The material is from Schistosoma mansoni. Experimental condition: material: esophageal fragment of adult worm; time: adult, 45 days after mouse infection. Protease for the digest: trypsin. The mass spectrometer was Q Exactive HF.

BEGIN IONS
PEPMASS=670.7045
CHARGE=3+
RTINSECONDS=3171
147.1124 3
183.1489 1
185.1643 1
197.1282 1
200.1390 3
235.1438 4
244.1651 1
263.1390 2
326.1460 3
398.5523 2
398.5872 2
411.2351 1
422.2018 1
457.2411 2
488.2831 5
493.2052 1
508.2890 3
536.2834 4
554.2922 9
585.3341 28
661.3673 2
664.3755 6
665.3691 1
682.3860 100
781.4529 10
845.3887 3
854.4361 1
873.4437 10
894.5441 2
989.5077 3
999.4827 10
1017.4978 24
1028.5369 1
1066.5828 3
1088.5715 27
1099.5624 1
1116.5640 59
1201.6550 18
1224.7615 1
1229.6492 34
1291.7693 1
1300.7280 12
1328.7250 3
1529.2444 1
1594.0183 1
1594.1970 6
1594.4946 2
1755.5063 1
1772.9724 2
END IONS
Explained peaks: y1 +K 147.1124 | y5 488.2831 | y6 +P 585.3341 | y7 +P 682.3860 | y8 +V 781.4529 | y9 +I 894.5441 | b2 +VY 263.1390 | b5 +ELR 661.3673 | b7 +PD 873.4437 | b9 +GS 1017.4978 | b10 +V 1116.5640 | b11 +I 1229.6492 | b12 +V 1328.7250 | b9-18 999.4827 | a2 235.1438 | a9 989.5077 | a10 1088.5715 | a11 1201.6550 | a12 1300.7280 | internal VP 197.1282 | internal PGGN 326.1460 | internal PPGGNL 536.2834
Peptide call: VYELRPDGSVIVPPGGNLK
Probability correct: 99%
Modifications: none; Precursor mass error: -1.4 ppm; Explained intensity: 86%; Observed mass: 2009.092 Da; Stretches of unproven order: V1-Y2, E3-R5, P6-D7, G8-S9, G15-L18